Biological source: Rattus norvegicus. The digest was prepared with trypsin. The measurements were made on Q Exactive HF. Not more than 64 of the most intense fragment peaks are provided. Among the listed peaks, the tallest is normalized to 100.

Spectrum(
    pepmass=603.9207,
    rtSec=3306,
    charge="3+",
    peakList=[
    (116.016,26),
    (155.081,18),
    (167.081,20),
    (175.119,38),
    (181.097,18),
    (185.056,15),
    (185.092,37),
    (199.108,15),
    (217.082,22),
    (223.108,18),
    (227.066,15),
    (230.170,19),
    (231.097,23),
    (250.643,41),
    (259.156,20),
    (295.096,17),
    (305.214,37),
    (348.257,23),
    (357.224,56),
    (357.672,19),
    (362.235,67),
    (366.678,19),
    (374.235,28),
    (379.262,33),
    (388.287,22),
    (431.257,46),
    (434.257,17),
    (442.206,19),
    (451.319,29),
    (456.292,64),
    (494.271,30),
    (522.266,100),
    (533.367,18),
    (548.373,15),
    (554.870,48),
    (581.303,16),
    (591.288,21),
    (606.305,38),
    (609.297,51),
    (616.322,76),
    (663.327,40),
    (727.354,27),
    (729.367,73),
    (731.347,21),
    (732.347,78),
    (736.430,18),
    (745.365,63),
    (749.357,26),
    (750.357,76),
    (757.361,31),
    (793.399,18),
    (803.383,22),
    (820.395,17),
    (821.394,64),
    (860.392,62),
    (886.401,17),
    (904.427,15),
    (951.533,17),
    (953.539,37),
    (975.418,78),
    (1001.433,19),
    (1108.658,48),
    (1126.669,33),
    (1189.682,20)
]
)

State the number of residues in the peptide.
It has 12 residues.

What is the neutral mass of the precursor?
Computed: 1808.740 Da. Method: (m/z − 1.00728) × 3.

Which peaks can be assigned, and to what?
- 175.12: y1
- 305.21: intact tag
- 357.22: y3-98
- 362.24: b1
- 456.29: y4-98
- 494.27: a2
- 522.27: b2
- 581.30: a3
- 591.29: b3-18
- 609.30: b3
- 616.32: y5-98
- 745.37: y6-98
- 860.39: y7-98
- 975.42: y8-98

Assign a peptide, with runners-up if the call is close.
(tmtpro)-GC(cam)SQDDEC(cam)VS(ph)LR
P(correct): 99%
Not ruled out: none